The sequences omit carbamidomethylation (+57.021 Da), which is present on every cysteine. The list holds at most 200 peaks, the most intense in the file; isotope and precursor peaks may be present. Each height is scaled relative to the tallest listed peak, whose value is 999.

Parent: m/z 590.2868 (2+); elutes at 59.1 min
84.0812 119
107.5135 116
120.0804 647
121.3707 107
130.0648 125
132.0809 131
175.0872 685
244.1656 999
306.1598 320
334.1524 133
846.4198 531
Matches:
1. FWTGVTEDPK | tentative
Peak labels: K-NH3 immonium at 84.0812, F immonium at 120.0804, y2 at 244.1656, a2 at 306.1598, b2 at 334.1524, y8 at 846.4198

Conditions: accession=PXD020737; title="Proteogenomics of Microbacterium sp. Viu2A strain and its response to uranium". Organism(s): Microbacterium sp. Sample conditions: strain: Viu2A. Enzyme: trypsin. The mass spectrometer was Q Exactive HF.